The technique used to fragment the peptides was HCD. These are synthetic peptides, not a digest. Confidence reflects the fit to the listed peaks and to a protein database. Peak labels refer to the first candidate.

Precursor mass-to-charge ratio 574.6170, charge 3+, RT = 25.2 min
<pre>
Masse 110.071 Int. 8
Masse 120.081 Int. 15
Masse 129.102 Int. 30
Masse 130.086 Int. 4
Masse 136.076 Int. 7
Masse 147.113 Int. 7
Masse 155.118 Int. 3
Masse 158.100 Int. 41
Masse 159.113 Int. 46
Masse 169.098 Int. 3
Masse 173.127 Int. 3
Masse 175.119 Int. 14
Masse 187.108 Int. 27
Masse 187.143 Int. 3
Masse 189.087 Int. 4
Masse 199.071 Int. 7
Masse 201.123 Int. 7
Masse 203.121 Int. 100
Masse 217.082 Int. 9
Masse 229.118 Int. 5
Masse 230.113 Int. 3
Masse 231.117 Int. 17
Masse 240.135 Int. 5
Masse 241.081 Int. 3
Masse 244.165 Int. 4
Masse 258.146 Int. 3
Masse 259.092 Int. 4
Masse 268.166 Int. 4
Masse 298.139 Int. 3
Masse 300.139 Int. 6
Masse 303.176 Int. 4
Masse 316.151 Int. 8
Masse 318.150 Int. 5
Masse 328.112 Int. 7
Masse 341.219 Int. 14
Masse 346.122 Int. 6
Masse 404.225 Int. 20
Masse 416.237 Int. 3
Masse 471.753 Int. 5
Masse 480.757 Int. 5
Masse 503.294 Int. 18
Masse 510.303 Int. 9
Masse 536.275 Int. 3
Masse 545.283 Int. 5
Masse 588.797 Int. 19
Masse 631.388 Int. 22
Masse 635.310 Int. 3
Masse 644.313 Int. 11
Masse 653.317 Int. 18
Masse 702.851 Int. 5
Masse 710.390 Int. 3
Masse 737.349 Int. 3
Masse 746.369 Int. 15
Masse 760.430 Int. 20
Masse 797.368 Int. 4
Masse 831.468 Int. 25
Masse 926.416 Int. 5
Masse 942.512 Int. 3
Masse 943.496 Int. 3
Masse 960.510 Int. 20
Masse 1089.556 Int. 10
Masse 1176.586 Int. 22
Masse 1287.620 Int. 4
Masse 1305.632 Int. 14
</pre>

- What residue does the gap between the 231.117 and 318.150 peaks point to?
  The gap equals 87.033 and corresponds to serine (S), which has a residue mass of 87.032.

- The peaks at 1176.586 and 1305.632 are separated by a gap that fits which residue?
  The peaks are 129.046 apart, matching glutamate (E) with residue mass 129.043.

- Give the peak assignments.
  175.119,y1
303.176,y2
404.225,y3
503.294,y4
631.388,y5
760.430,y6
831.468,y7
416.237,y7++
960.510,y8
480.757,y8++
1089.556,y9
545.283,y9++
1176.586,y10
588.797,y10++
1305.632,y11
653.317,y11++
702.851,y12++
746.369,y13++
231.117,b2
318.150,b3
471.753,y8-H2O++
536.275,y9-H2O++
1287.620,y11-H2O
644.313,y11-H2O++
300.139,b3-H2O
203.121,a2
159.113,internal VS-CO
169.098,internal VS-H2O
173.127,internal VT-CO
187.108,internal VS
189.087,internal ES-CO
199.071,internal ES-H2O
201.123,internal VT
217.082,internal ES
229.118,internal VE
230.113,internal TQ
240.135,internal EK-H2O
241.081,internal EE-H2O
258.146,internal EK
259.092,internal EE
298.139,internal SVE-H2O
316.151,internal SVE
328.112,internal ESE-H2O
346.122,internal ESE

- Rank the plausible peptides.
  1. MVSVESEEAEKVTQR	0.99

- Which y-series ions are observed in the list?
  y1, y2, y3, y4, y5, y6, y7, y8, y9, y10, y11, y12 and y13.

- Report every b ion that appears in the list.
  b2 and b3.